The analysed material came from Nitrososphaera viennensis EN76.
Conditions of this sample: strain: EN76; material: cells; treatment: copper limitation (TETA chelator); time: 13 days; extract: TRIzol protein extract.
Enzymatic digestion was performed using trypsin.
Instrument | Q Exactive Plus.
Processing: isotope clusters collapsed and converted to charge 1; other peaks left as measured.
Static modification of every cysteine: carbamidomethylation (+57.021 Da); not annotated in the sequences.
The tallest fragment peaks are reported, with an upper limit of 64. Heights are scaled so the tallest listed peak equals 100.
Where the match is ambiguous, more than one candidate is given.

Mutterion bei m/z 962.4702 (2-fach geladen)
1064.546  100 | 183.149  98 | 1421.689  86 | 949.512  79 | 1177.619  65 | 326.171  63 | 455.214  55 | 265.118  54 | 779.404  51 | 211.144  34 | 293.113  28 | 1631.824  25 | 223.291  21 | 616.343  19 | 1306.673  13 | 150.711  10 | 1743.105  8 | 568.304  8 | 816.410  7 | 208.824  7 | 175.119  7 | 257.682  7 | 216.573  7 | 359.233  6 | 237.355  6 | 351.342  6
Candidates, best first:
1. EYPIDELDGLYEQLAR (confidence 0.99)
Chemical formula: C86H130N20O30
Calculated monoisotopic mass: 1922.9262 Da
Mass error: -0.2 ppm
Intensity explained: 90%
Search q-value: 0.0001
Taxon: Nitrososphaera viennensis
Order not fixed by the main ion series: E1-Y2, P3-I4, G9-L10, E12-A15
Fragment assignments: y1 (175.12) | internal PI-CO (183.15) | internal PI (211.14) | a2 (265.12) | b2 (293.11) | internal PID (326.17) | internal PIDE (455.21) | y5 (616.34) | y6 (779.40) | y14^2+ (816.41) | y8 (949.51) | y9 (1064.55) | y10 (1177.62) | y11 (1306.67) | y12 (1421.69) | y14 (1631.82)